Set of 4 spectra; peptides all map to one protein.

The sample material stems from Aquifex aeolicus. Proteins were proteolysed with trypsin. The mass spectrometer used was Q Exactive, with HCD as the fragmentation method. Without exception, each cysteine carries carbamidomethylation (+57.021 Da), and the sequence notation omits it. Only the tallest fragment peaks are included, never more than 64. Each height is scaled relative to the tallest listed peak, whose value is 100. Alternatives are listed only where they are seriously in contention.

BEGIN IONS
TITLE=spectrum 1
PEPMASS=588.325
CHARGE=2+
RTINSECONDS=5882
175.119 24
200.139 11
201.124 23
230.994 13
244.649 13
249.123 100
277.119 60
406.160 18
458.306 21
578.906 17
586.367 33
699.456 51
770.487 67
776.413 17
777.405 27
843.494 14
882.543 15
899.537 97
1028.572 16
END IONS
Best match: FEEAIQAIVR (very strong, 99%)
Explained peaks:
175.12 y1
249.12 a2
277.12 b2
406.16 b3
458.31 y4
586.37 y5
699.46 y6
770.49 y7
899.54 y8
1028.57 y9

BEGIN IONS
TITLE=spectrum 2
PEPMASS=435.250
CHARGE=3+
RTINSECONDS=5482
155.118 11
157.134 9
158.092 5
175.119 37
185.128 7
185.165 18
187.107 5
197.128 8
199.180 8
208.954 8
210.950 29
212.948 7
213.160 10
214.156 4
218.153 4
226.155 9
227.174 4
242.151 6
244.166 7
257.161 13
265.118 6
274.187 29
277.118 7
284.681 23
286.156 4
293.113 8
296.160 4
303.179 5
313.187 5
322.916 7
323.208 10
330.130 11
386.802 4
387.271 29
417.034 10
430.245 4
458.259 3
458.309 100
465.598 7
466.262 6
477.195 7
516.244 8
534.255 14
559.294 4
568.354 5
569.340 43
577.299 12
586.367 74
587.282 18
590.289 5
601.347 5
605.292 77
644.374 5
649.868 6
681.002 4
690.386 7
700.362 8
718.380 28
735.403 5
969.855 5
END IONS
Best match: KFEEAIQAIVR (very strong, 99%)
Explained peaks:
157.13 int AI-CO
158.09 y1-NH3
175.12 y1
185.13 int AI
185.17 int IV-CO
213.16 int IV
214.16 int IQ-CO
242.15 int IQ
257.16 y2-NH3
274.19 y2
277.12 int FE
313.19 int AIQ
330.13 int EEA
387.27 y3
458.31 y4
477.20 int FEEA
516.24 b4-H2O
534.26 b4
569.34 y5-NH3
577.30 a5
586.37 y5
587.28 b5-H2O
605.29 b5
690.39 a6
700.36 b6-H2O
718.38 b6

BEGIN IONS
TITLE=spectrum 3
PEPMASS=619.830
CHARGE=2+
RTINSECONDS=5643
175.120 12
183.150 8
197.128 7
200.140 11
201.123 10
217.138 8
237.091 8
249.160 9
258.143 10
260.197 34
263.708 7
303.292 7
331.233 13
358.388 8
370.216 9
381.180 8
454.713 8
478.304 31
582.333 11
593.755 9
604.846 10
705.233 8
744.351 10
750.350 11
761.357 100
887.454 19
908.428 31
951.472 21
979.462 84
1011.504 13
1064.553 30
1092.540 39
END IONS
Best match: RGGVFEDFALK (very strong, 99%)
Explained peaks:
260.20 y2
331.23 y3
370.22 b4
381.18 b7++
454.71 b8++
478.30 y4
761.36 b7
908.43 b8
951.47 y8-NH3
979.46 b9
1064.55 y10-H2O
1092.54 b10

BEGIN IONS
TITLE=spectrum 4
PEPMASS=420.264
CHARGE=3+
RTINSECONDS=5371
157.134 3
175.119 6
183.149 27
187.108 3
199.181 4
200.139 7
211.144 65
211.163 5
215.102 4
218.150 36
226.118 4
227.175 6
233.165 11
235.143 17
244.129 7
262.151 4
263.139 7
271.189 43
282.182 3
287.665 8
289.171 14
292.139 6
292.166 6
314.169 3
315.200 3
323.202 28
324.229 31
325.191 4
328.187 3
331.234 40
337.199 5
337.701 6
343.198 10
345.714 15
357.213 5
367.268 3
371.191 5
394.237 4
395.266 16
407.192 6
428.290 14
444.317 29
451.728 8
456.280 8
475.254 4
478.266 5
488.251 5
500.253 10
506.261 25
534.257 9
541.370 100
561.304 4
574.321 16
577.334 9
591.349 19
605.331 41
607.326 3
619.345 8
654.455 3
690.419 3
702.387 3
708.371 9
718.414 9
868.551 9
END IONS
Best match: VYKDVLPLIAK (very strong, 99%)
Explained peaks:
183.15 int LP-CO
187.11 int DV-CO
199.18 int LI-CO
200.14 y2-H2O
211.14 int LP
215.10 int DV
218.15 y2
227.18 int LI
235.14 a2
244.13 int KD
263.14 b2
271.19 y5++
292.17 int YK
324.23 int LPL
328.19 int DVL
331.23 y3
343.20 int KDV
395.27 int PLIA
407.19 int YKD
444.32 y4
456.28 int KDVL
478.27 a4
488.25 b4-H2O
506.26 b4
541.37 y5
577.33 a5
605.33 b5
654.46 y6
690.42 a6
718.41 b6
868.55 y8

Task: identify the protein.
Uncharacterized protein aq_243 (aq_243, O66606).

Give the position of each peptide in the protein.
RGGVFEDFALK (176-186), VYKDVLPLIAK (403-413), KFEEAIQAIVR (453-463), FEEAIQAIVR (454-463).

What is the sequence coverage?
Residues covered: 33; residues in the protein: 495; coverage: 7%.